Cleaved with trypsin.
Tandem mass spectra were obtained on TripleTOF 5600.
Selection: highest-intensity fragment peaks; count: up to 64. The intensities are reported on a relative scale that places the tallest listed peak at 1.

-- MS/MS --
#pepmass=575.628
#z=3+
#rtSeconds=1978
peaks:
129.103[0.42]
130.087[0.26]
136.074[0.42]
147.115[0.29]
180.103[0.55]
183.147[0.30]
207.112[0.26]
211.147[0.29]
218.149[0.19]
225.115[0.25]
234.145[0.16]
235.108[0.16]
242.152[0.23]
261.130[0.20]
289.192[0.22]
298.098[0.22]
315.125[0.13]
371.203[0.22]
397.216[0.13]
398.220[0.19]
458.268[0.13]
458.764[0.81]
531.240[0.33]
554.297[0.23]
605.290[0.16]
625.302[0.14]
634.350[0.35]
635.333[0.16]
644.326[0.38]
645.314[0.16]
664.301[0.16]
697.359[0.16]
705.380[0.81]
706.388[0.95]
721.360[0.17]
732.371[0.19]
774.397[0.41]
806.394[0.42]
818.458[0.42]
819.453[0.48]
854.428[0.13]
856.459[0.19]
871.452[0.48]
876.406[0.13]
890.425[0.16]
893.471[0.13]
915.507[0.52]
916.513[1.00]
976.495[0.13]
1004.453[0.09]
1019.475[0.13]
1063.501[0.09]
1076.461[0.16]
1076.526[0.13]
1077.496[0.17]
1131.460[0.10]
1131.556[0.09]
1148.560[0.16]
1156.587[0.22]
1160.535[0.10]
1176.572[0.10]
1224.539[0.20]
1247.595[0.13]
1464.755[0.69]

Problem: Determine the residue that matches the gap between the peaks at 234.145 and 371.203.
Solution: Here the gap is 137.058, a match for histidine (H) with its residue mass of 137.059.

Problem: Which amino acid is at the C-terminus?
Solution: The residue is lysine (K).

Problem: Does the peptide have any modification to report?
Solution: Yes, record carbamidomethylation on C12.

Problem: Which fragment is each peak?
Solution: y1-H2O (129.103), y1-NH3 (130.087), y1 (147.115), y2 (234.145), b2 (242.152), y3 (371.203), y4 (531.240), y5 (644.326), y14++ (806.394), b8 (854.428), y7 (871.452), y10 (1156.587)

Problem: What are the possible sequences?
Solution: LQAQQDAVNIIC(cam)HSK
Estimated confidence: firm
Runners-up: none in contention

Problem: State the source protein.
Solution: 26S proteasome non-ATPase regulatory subunit 4 (A0A8C2JAE9), residues 23 to 37; the same sequence is also encoded elsewhere (other genes: 9).

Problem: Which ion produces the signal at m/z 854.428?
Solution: The peak at m/z 854.428 comes from b8, that is, the first 8 residues (LQAQQDAV), charge 1+.